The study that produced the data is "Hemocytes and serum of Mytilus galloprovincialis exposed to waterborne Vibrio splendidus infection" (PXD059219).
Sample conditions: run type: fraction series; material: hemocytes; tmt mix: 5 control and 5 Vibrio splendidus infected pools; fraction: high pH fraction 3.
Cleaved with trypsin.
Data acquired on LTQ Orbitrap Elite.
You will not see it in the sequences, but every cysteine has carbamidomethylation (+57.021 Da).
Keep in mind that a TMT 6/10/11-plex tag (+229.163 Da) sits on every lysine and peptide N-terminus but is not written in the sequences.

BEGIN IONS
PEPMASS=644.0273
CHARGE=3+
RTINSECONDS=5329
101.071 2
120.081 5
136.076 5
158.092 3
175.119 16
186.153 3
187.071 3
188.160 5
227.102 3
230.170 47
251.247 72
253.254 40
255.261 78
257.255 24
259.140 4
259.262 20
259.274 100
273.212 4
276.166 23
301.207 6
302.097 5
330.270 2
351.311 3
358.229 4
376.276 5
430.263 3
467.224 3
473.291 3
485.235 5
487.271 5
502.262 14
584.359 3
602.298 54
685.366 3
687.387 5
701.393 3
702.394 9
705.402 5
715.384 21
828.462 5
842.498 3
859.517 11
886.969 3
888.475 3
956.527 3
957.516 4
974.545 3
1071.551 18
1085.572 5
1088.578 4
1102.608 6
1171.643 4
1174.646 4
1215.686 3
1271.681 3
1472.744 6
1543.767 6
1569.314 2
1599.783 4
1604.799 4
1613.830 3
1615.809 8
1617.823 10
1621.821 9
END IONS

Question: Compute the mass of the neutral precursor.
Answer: Take the m/z, subtract 1.00728, multiply what remains by 3, and you get 1929.060 Da.

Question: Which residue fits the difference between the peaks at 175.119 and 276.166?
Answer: A residue mass of 101.048, that of threonine (T), matches the observed gap of 101.047.

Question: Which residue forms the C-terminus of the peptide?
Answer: Arginine, R.

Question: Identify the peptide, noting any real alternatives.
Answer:
1. AGEDLLQDKPETR [0.99]

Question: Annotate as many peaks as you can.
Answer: 175.119: y1, 276.166: y2, 502.262: y4, 859.517: y5, 430.263: y5++, 974.545: y6, 1102.608: y7, 1215.686: y8, 301.207: b1, 358.229: b2, 487.271: b3, 602.298: b4, 715.384: b5, 828.462: b6, 956.527: b7, 1071.551: b8, 158.092: y1-NH3, 259.140: y2-NH3, 485.235: y4-NH3, 842.498: y5-NH3, 957.516: y6-NH3, 1085.572: y7-NH3, 273.212: a1, 687.387: a5, 302.097: int. GED, 584.359: int. KPE, 101.071: imm(Q), 230.170: tag ion

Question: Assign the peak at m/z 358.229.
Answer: The m/z 358.229 peak is b2, meaning the first 2 residues (AG), charge 1+.

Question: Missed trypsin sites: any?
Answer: None were missed.

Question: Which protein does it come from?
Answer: Spectrin beta chain (MGAL_10B079156, A0A8B6DFL6), residues 1335 to 1347.

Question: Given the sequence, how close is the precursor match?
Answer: theoretical_mz=644.0264; error=+1.4 ppm.